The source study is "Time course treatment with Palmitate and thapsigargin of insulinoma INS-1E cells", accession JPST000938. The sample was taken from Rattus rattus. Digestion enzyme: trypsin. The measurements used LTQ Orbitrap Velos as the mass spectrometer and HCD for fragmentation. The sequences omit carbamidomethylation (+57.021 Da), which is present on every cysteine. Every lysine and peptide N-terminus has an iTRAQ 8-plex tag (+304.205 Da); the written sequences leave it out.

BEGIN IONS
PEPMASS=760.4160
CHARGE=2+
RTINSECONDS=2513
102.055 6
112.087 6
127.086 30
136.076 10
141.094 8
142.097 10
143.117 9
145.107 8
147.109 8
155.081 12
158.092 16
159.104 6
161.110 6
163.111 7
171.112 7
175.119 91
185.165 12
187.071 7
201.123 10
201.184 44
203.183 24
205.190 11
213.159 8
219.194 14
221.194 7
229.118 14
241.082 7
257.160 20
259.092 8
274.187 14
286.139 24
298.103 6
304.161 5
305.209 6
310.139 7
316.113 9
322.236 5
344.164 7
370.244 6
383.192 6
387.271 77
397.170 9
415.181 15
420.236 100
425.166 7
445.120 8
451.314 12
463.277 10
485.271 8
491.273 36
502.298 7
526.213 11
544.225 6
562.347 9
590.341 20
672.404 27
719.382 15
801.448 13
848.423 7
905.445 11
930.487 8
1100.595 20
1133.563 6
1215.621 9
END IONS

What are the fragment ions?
{"y1 +R": 175.119, "y2 +V": 274.187, "y3 +I": 387.271, "y4 +D": 502.298, "y6 +GL": 672.404, "y7 +E": 801.448, "y8 +E": 930.487, "y10 +AV": 1100.595, "b1 +D": 420.236, "b2 +A": 491.273, "b3 +V": 590.341, "b4 +E": 719.382, "b5 +E": 848.423, "b6 +G": 905.445, "b8 +LD": 1133.563, "y1-NH3": 158.092, "y2-NH3": 257.160, "y3-NH3": 370.244, "y4-NH3": 485.271, "a2": 463.277, "a3": 562.347, "int. AV-CO": 143.117, "int. AV": 171.112, "int. IV-CO": 185.165, "int. EG": 187.071, "int. VE-CO": 201.123, "int. IV": 213.159, "int. VE": 229.118, "int. EE-H2O": 241.082, "int. EE": 259.092, "int. GLD": 286.139, "int. EEG-H2O": 298.103, "int. EEG": 316.113, "int. VEEG": 415.181, "imm. E": 102.055, "imm. R-NH3": 112.087, "tag ion": 305.209}

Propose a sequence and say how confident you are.
DAVEEGLDIVR, 99%

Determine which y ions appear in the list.
y1, y2, y3, y4, y6, y7, y8 and y10.

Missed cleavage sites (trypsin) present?
Zero missed sites.

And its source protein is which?
Guanylyl cyclase C (Gucy2c, P23897, Rattus norvegicus), residues 55 to 65.

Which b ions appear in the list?
b1, b2, b3, b4, b5, b6 and b8.